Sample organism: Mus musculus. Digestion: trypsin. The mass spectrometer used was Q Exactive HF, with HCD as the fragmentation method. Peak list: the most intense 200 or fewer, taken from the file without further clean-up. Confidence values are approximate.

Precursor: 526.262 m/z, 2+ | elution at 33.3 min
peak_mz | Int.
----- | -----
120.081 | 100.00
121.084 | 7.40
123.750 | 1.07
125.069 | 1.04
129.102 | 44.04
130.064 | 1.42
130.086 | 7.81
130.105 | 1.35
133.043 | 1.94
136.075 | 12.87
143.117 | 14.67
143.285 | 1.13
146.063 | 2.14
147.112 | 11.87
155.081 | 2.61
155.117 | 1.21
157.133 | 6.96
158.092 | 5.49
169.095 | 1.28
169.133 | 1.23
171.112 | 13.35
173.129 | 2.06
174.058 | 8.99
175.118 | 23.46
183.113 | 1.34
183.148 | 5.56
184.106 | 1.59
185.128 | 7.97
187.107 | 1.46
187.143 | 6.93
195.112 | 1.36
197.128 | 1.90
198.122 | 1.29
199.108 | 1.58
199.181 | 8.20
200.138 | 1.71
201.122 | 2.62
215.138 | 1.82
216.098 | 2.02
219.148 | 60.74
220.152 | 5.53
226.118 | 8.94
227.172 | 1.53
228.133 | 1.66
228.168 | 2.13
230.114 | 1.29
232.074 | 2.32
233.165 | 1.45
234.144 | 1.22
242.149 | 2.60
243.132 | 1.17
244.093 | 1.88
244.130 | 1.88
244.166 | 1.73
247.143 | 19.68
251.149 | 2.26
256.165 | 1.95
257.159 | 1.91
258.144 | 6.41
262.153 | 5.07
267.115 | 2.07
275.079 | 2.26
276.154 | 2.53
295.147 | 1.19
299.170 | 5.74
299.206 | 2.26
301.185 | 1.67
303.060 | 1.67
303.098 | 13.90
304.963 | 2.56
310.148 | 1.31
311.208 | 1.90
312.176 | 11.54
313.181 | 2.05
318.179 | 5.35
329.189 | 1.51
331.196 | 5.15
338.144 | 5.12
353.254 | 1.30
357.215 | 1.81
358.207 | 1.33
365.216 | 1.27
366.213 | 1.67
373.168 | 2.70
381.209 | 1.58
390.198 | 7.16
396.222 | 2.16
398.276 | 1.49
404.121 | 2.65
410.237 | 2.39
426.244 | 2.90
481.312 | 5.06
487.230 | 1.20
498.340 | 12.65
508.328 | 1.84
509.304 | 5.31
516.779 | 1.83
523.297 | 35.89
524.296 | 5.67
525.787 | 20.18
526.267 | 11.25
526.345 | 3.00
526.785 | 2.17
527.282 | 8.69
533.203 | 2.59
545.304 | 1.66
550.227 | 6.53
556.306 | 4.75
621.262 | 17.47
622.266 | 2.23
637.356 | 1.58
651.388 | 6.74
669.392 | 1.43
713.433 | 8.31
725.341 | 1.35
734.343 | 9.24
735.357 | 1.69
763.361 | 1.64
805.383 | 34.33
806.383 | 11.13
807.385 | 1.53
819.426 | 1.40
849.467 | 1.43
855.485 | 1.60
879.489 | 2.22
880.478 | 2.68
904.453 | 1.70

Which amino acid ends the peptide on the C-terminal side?
Lysine, i.e. K.

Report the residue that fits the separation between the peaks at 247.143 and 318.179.
The difference is 71.036, which corresponds to alanine (A), residue mass 71.037.

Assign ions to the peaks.
147.112 is y1 +K | 276.154 is y2 +E | 390.198 is y3 +N | 550.227 is y4 +C[Carbamidomethyl] | 621.262 is y5 +A | 734.343 is y6 +L | 805.383 is y7 +A | 904.453 is y8 +V | 247.143 is b2 +FV | 318.179 is b3 +A | 129.102 is y1-H2O | 130.086 is y1-NH3 | 258.144 is y2-H2O | 373.168 is y3-NH3 | 533.203 is y4-NH3 | 219.148 is a2 | 143.117 is int. VA-CO | 157.133 is int. AL-CO | 171.112 is int. VA | 185.128 is int. AL | 216.098 is int. NE-CO | 232.074 is int. AC[Carbamidomethyl] | 244.093 is int. NE | 256.165 is int. ALA | 275.079 is int. C[Carbamidomethyl]N | 404.121 is int. C[Carbamidomethyl]NE | 120.081 is immonium F | 133.043 is immonium C(cam) | 121.084 is immonium F 13C | 130.105 is y1-H2O 13C | 220.152 is a2 13C | 622.266 is y5 13C | 806.383 is y7 13C | 807.385 is y7 13C2

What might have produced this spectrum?
  FVALAC[Carbamidomethyl]NEK (confidence 99%)

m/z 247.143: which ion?
For m/z 247.143, the assignment is b2: the first 2 residues (FV), charge 1+.

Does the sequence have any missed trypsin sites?
Zero.

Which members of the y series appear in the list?
y1, y2, y3, y4, y5, y6, y7 and y8.

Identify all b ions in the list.
b2 and b3.